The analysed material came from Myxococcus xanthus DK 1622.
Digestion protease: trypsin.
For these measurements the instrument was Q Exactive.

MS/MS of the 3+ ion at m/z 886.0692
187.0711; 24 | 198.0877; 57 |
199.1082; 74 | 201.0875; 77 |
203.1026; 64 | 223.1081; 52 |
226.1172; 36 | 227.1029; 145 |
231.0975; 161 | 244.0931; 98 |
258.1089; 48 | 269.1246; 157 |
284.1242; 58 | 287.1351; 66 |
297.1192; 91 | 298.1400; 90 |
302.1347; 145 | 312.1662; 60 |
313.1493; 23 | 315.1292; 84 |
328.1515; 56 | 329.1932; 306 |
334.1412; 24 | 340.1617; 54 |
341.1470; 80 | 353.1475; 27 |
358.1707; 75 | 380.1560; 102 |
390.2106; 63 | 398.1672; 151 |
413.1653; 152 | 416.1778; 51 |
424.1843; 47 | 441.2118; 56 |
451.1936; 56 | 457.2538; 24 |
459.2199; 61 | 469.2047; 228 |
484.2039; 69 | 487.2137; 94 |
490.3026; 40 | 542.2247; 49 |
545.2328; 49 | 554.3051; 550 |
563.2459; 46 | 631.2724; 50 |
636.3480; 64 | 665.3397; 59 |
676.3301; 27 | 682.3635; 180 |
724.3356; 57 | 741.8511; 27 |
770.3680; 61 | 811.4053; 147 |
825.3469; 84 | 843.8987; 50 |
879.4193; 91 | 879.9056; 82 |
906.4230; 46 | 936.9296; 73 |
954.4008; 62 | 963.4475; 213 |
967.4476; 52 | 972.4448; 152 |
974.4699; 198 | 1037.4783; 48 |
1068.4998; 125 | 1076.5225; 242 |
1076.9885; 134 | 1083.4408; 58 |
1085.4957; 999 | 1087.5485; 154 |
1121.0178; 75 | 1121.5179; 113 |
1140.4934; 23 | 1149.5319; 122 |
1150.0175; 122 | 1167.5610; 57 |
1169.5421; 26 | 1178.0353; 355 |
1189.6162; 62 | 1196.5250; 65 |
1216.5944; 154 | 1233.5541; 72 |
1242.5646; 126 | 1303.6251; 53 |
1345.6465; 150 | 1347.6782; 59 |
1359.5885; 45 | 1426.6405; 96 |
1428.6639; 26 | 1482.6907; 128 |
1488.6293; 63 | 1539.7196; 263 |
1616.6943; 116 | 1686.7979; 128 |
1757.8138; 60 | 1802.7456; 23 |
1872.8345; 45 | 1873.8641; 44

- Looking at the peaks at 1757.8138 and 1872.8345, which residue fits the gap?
  The gap is 115.0207, which matches aspartate (D), residue mass 115.0269.

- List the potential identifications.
  TAEGGAPEADAFGHEELYEQPQPGR (confidence 0.99)

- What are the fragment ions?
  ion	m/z
y3+	329.19
y4+	457.25
y5+	554.31
y6+	682.36
y7+	811.41
y8+	974.47
y9+	1087.55
y10+	1216.59
y11+	1345.65
y12+	1482.69
y12++	741.85
y13+	1539.72
y13++	770.37
y14+	1686.80
y14++	843.90
y15+	1757.81
y15++	879.42
y16+	1872.83
y16++	936.93
y17++	972.44
y19++	1085.50
y20++	1121.02
y21++	1149.53
y22++	1178.04
y23++	1242.56
b3+	302.13
b5+	416.18
b6+	487.21
y3-NH3+	312.17
y6-NH3+	665.34
y17-H2O++	963.45
y19-NH3++	1076.99
y23-H2O++	1233.55
b3-H2O+	284.12
b4-H2O+	341.15
b5-H2O+	398.17
b6-H2O+	469.20
a6+	459.22
int. EG	187.07
int. PE-CO	199.11
int. AE	201.09
int. QP	226.12
int. PE	227.10
int. EGG	244.09
int. EQ	258.11
int. APE	298.14
int. AEGG	315.13
int. DAF	334.14
int. PEAD	413.17
int. PEADA	484.20
int. PEADAF	631.27
y20++ 13C	1121.52

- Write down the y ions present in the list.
  y3, y4, y5, y6, y7, y8, y9, y10, y11, y12, y13, y14, y15, y16, y17, y19, y20, y21, y22 and y23.

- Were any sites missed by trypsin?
  No.

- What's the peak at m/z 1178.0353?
  mz=1178.0353; ion=y22++; description=the last 22 residues (GGAPEADAFGHEELYEQPQPGR), charge 2+